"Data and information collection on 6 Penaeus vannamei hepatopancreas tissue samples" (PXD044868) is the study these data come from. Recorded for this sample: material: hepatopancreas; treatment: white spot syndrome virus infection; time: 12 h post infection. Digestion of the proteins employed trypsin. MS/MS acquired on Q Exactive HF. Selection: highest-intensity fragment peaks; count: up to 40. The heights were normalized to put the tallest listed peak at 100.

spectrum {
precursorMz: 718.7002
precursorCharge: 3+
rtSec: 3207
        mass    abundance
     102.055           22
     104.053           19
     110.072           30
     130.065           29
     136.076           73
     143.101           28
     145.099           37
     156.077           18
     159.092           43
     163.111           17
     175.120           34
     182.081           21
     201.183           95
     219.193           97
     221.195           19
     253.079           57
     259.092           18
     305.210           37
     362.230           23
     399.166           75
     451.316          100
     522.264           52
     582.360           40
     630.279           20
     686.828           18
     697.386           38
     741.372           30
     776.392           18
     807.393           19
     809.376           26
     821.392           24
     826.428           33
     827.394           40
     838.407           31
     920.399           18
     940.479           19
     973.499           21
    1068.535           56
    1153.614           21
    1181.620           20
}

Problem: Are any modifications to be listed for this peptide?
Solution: Yes. Modification entry: an iTRAQ 8-plex tag on K15.

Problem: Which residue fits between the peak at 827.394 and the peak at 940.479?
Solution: Spacing 113.085 -> leucine or isoleucine (L/I), residue mass 113.084.

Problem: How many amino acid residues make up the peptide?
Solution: 15 residues.

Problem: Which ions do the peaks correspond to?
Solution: 451.316 y1; 582.360 y2; 697.386 y3; 826.428 y4; 973.499 y5; 827.394 b7; 940.479 b8; 1068.535 b9; 1181.620 b10; 809.376 b7-H2O; 102.055 imm. E; 104.053 imm. M

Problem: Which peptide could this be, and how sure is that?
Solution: DRPIEESLQLFEDMK[iTRAQ8plex] (high, 99%)

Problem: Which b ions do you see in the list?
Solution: b7, b8, b9 and b10.